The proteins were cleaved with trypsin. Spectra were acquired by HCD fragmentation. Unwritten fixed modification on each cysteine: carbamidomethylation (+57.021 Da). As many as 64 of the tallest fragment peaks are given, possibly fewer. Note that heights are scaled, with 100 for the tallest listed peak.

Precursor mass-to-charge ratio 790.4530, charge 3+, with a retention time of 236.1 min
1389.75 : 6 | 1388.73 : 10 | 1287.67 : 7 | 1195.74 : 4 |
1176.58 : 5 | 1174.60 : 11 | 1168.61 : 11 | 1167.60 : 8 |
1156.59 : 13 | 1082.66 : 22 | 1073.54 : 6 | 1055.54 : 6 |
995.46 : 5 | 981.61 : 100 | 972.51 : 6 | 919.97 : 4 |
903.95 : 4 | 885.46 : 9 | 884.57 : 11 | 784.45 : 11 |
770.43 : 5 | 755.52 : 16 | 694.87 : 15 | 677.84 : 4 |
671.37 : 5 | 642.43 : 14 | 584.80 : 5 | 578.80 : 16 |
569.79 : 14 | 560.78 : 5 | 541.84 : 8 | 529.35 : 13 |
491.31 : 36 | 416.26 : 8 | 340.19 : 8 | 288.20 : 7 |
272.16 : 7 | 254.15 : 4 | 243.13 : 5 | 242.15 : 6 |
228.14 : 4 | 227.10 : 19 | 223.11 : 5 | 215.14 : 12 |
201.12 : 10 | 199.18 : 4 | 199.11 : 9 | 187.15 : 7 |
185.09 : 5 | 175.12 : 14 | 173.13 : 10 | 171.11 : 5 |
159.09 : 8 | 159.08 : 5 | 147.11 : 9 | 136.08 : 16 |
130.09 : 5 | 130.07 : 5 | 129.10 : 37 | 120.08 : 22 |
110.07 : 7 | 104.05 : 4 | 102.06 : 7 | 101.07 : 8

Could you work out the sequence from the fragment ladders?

The neutral mass of the precursor (m/z 790.4530, 3+) is 2368.337 Da.

y ions in order from the C-terminus, measured from water plus a proton (19.018):
y1 175.12: +156.10 = R
y2 288.20: +113.08 = L/I
y3 416.26: +128.06 = Q
y4 529.35: +113.09 = L/I
y5 642.43: +113.08 = L/I
y6 755.52: +113.09 = L/I
y7 884.57: +129.05 = E
y8 981.61: +97.04 = P
y9 1082.66: +101.05 = T
y10 1195.74: +113.08 = L/I
Remainder from the last y ion to MH+: 1173.60 = a stretch that the mass alone does not identify

b ladder (N-terminus first), start = proton (1.007):
b? 671.37: +670.36 = a stretch that the mass alone does not identify
b? 770.43: +99.06 = V
b? 885.46: +115.03 = D
b? 972.51: +87.05 = S
b? 1174.60: +202.09 = perhaps A + M, or T + T (order unknown)
b? 1287.67: +113.07 = L/I
b? 1388.73: +101.06 = T

What the steps support is [670.36]VDS[202.09]LTPELLLQLR; they leave the rest open. L = Leu or Ile.

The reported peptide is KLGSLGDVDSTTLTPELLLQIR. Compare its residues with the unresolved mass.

670.36: KLGSLGD, 670.365 by calculation
202.09: TT, 202.095 by calculation
The whole peptide comes to 2368.321 Da, against 2368.337 measured.

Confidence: almost certain
Peak annotations: 101.07 -> Q immonium, 102.06 -> E immonium, 171.11 -> int. LG, 173.13 -> int. SL-CO, 175.12 -> y1, 187.15 -> int. TL-CO, 199.11 -> int. TP, 201.12 -> int. SL, 215.14 -> int. TL, 227.10 -> int. PE, 242.15 -> int. LQ, 243.13 -> int. EL, 288.20 -> y2, 340.19 -> int. PEL, 416.26 -> y3, 491.31 -> y8++, 529.35 -> y4, 541.84 -> y9++, 578.80 -> b12-H2O++, 642.43 -> y5, 671.37 -> b7, 694.87 -> b14++, 755.52 -> y6, 770.43 -> b8, 784.45 -> precursor-H2O+++, 884.57 -> y7, 885.46 -> b9, 972.51 -> b10, 981.61 -> y8, 1055.54 -> b11-H2O, 1073.54 -> b11, 1082.66 -> y9, 1156.59 -> b12-H2O, 1174.60 -> b12, 1195.74 -> y10, 1287.67 -> b13, 1388.73 -> b14